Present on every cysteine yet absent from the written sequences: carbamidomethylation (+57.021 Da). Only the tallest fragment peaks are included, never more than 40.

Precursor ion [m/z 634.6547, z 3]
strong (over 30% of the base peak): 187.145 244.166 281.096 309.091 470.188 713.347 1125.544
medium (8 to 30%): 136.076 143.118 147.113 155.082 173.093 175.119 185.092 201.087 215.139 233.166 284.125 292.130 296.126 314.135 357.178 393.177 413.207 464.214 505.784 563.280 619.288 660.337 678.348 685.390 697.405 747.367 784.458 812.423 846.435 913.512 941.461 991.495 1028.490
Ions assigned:
713.347: y6
187.145: a2
244.166: y2
1125.544: y10
470.188: int. PNEE
147.113: y1
136.076: imm Y
660.337: b6-H2O
314.135: int. PSE
563.280: y10 2+
215.139: b2
1028.490: y9
678.348: b6
296.126: int. PSE-H2O
185.092: int. PS
393.177: int. TYQ
357.178: y6 2+
812.423: y7
941.461: y8
413.207: int. VPSE
464.214: int. TYQA
292.130: int. YQ
Putative peptide: TITYQAVPSEVPNEEPK - 0.99
Modifications: none; Molecular formula: C84H132N20O30; Precursor error: +0.2 ppm; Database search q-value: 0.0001; Protein match: Eukaryotic translation initiation factor 2A (EIF2A, Q9BY44); Protein's organism: Homo sapiens; Neutral mass: 1900.942 Da

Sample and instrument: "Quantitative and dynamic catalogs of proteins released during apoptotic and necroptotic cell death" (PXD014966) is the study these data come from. Origin (species): Homo sapiens. Sample conditions: time: 7 h; method: label-free. The peptides come from proteins digested with trypsin. The data were collected using HCD fragmentation.